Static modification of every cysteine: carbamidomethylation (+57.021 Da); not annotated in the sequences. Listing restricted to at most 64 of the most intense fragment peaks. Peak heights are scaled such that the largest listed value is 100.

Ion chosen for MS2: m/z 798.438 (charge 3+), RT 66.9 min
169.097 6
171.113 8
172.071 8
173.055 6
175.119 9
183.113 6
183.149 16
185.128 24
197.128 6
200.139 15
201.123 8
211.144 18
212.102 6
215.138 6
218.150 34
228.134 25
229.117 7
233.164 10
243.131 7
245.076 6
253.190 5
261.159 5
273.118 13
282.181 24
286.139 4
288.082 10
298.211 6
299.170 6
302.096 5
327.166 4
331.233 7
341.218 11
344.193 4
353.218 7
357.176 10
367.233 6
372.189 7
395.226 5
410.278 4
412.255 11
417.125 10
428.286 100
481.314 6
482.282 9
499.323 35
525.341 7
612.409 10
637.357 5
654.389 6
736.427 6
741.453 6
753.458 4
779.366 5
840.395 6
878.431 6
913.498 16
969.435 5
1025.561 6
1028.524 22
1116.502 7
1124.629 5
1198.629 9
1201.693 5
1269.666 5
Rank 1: ALLNLEVTGNVAGIDGDEIAPLAK
Confidence: 0.99
Could also be: none
Theoretical neutral mass: 2392.2850 Da
Matched intensity: 82%
Cleavages seen: 15 of 23
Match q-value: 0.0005
Order not fixed by the main ion series: A1-L2, E6-N10, G13-I14, G16-D17, A23-K24
Ions assigned:
169.097 6 int. AP
171.113 8 int. VA
172.071 8 int. GN
173.055 6 int. DG
175.119 9 ?
183.113 6 ?
183.149 16 int. PL-CO
185.128 24 b2+
197.128 6 ?
200.139 15 y2-H2O+
201.123 8 y2-NH3+
211.144 18 int. PL
212.102 6 ?
215.138 6 int. LE-CO
218.150 34 y2+
228.134 25 int. LN
229.117 7 int. EV
233.164 10 ?
243.131 7 int. LE
245.076 6 int. DE
253.190 5 ?
261.159 5 ?
273.118 13 int. TGN
282.181 24 int. IAP
286.139 4 int. GID
288.082 10 int. DGD
298.211 6 b3+
299.170 6 ?
302.096 5 int. GDE
327.166 4 ?
331.233 7 y3+
341.218 11 int. LLN
344.193 4 ?
353.218 7 int. APLA
357.176 10 int. NLE
367.233 6 ?
372.189 7 int. VTGN
395.226 5 b4-NH3+
410.278 4 y4-H2O+
412.255 11 b4+
417.125 10 int. DGDE
428.286 100 y4+
481.314 6 ?
482.282 9 ?
499.323 35 y5+
525.341 7 b5+
612.409 10 y6+
637.357 5 b6-NH3+
654.389 6 ?
736.427 6 b7-NH3+
741.453 6 y7+
753.458 4 ?
779.366 5 ?
840.395 6 ?
878.431 6 ?
913.498 16 y9+
969.435 5 ?
1025.561 6 b10+
1028.524 22 y10+
1116.502 7 ?
1124.629 5 b11+
1198.629 9 y12+
1201.693 5 ?
1269.666 5 y13+

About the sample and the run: Proteins were subjected to digestion with trypsin. Frag. method: HCD.